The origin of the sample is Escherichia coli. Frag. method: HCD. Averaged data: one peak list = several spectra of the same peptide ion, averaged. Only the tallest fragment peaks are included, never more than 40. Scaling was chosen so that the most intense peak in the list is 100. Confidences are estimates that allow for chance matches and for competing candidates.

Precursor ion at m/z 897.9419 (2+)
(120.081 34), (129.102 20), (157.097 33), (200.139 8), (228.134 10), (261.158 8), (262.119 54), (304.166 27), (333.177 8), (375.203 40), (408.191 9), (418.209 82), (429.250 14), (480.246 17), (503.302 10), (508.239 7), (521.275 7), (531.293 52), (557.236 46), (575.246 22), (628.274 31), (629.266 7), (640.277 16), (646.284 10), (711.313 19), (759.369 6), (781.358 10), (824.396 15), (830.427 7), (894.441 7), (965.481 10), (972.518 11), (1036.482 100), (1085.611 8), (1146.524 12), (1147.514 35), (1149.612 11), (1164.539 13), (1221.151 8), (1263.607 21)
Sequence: Q(pyro)TFNTAIAAIMELM(ox)NK
Est. probability: 98%
Not ruled out: -
PTMs: cyclisation to pyroglutamate on Q1 and oxidation on M14
Theoretical neutral mass: 1793.8692 Da
Matched intensity: 30%
Backbone bonds with an ion: 9 of 15
From protein: Leucine--tRNA ligase (leuS, P07813)
Protein positions: 720-735
Organism: Escherichia coli
Order not shown by the fragments: Q1-T5, M11-E12, N15-K16
Fragment assignments: immonium F 120.08, y1-H2O 129.10, y2 261.16, y3 408.19, y4 521.28, b5-H2O 557.24, b5 575.25, b6-H2O 628.27, b6-NH3 629.27, b6 646.28, b7 759.37, y6 781.36, y7 894.44, y8 965.48, y9-CH4SO 972.52, y10-CH4SO 1085.61, y10 1149.61